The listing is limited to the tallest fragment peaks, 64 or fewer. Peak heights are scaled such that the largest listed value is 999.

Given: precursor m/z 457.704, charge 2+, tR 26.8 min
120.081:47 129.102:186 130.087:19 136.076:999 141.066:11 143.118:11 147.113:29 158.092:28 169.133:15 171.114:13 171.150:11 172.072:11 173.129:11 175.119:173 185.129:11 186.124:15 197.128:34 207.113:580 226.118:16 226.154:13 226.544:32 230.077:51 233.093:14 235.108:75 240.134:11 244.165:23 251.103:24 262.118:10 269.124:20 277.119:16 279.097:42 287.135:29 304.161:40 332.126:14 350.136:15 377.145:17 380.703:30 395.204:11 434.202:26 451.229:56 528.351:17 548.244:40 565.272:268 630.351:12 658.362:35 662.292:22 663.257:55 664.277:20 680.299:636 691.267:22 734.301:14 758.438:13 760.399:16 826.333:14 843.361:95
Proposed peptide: AYDNFER
Confidence: 99%
Alternative assignments: nothing close
Modified residues: none; Chemical formula: C40H55N11O14; Matched intensity: 82%; Backbone bonds with an ion: 6 of 6; Source protein: PhoH-like protein (Ferpe_1096, H9UCF8); Taxon: Fervidobacterium pennivorans; Neutral mass: 913.393 Da; Order not shown by the fragments: none
Peak annotations:
imm Y 136.076
y_5 680.299
a_2 207.113
y_4 565.272
y_1 175.119
y_6 843.361
b_2 235.108
y_3 451.229
internal DN 230.077
imm F 120.081
internal YD 279.097
y_4-NH3 548.244
y_2 304.161
y_2-NH3 287.135
y_1-NH3 158.092
y_3-NH3 434.202
internal YD-CO 251.103
y_5-H2O 662.292
internal DNF 377.145
internal FE 277.119
b_3 350.136
y_6-NH3 826.333
b_3-H2O 332.126
internal NF 262.118

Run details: The sample material stems from Fervidobacterium pennivorans DSM 9078. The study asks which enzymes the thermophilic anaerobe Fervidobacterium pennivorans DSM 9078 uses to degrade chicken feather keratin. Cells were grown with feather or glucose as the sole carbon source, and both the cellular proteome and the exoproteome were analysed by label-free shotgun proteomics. Experimental condition: strain: DSM 9078; genome: CP003260. The proteins underwent trypsin digestion. For these measurements the instrument was Orbitrap Exploris 480.